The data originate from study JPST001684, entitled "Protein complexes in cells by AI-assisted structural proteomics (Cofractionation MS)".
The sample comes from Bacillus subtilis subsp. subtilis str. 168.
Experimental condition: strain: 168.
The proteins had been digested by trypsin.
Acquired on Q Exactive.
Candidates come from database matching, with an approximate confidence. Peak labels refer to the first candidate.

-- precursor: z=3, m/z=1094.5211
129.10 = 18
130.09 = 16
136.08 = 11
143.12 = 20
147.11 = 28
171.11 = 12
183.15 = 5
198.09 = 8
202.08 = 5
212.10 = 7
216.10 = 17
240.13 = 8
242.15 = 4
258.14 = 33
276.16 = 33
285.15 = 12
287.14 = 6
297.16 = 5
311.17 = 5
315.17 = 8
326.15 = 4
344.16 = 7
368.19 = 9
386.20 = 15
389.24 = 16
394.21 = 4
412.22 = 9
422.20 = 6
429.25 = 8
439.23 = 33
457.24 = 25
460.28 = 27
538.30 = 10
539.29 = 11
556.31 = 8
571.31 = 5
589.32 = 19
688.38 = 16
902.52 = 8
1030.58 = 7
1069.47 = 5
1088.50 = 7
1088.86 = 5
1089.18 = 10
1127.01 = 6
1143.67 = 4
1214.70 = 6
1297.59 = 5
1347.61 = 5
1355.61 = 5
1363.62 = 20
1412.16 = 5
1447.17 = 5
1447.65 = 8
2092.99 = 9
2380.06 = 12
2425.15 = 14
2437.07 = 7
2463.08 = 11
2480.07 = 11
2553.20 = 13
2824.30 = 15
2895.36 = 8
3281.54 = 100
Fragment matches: 147.11 is y1 +K | 276.16 is y2 +E | 389.24 is y3 +I | 460.28 is y4 +A | 589.32 is y5 +E | 688.38 is y6 +V | 902.52 is y8 +TI | 1030.58 is y9 +Q | 1143.67 is y10 +L | 1214.70 is y11 +A | 2092.99 is y19 | 2425.15 is y23 | 1363.62 is y26^2 +GDE | 171.11 is b2 +GL | 285.15 is b3 +N | 386.20 is b4 +T | 457.24 is b5 +A | 556.31 is b6 +V | 2380.06 is b24 | 129.10 is y1-H2O | 130.09 is y1-NH3 | 258.14 is y2-H2O | 571.31 is y5-H2O | 368.19 is b4-H2O | 439.23 is b5-H2O | 538.30 is b6-H2O | 539.29 is b6-NH3 | 2463.08 is b25-H2O | 143.12 is a2 | 429.25 is a5 | 3281.54 is parent | 198.09 is internal NT-H2O | 202.08 is internal SN | 212.10 is internal PN | 216.10 is internal NT | 242.15 is internal LQ | 287.14 is internal NTA
Best match: GLNTAVGDEGGFAPNLGSNEEALQTIVEAIEK with a calcium ion in place of two protons (+37.947 Da); the site is not settled 0.90
From protein: Enolase (eno, P37869)
Measured neutral mass: 3280.541 Da